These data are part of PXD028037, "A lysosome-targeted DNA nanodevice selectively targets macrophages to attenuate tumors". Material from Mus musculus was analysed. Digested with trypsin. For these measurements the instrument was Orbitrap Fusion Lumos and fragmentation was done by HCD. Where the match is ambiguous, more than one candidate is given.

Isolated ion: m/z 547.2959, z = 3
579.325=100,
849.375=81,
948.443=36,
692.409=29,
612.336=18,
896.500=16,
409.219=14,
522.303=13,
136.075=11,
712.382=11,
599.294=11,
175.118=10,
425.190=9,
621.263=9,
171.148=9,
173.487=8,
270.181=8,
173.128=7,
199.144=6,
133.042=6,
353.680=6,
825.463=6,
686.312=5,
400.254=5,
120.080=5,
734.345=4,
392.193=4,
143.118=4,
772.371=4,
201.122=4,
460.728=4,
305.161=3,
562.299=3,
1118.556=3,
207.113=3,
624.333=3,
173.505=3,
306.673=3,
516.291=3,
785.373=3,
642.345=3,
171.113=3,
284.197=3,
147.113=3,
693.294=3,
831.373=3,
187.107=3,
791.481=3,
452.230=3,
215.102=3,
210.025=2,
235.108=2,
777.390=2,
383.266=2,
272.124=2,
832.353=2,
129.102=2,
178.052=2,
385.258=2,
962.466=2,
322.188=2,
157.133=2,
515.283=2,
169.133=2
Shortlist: {"TVAEALGILC[+57.0215]PN[+0.9840]GPVK": 0.80}
Peak labels:
579.325=100 (?),
849.375=81 (?),
948.443=36 (?),
692.409=29 (?),
612.336=18 (y6),
896.500=16 (?),
409.219=14 (?),
522.303=13 (?),
136.075=11 (?),
712.382=11 (?),
599.294=11 (?),
175.118=10 (?),
425.190=9 (?),
621.263=9 (?),
171.148=9 (?),
173.487=8 (?),
270.181=8 (?),
173.128=7 (a2),
199.144=6 (?),
133.042=6 (C(cam) immonium),
353.680=6 (?),
825.463=6 (?),
686.312=5 (?),
400.254=5 (y4),
120.080=5 (?),
734.345=4 (?),
392.193=4 (?),
143.118=4 (?),
772.371=4 (y7),
201.122=4 (b2),
460.728=4 (?),
305.161=3 (?),
562.299=3 (?),
1118.556=3 (?),
207.113=3 (?),
624.333=3 (b7-H2O),
173.505=3 (?),
306.673=3 (y6^2+),
516.291=3 (?),
785.373=3 (?),
642.345=3 (b7),
171.113=3 (?),
284.197=3 (?),
147.113=3 (y1),
693.294=3 (?),
831.373=3 (?),
187.107=3 (?),
791.481=3 (?),
452.230=3 (?),
215.102=3 (?),
210.025=2 (?),
235.108=2 (?),
777.390=2 (?),
383.266=2 (?),
272.124=2 (?),
832.353=2 (?),
129.102=2 (y1-H2O),
178.052=2 (?),
385.258=2 (?),
962.466=2 (?),
322.188=2 (?),
157.133=2 (?),
515.283=2 (y5),
169.133=2 (?)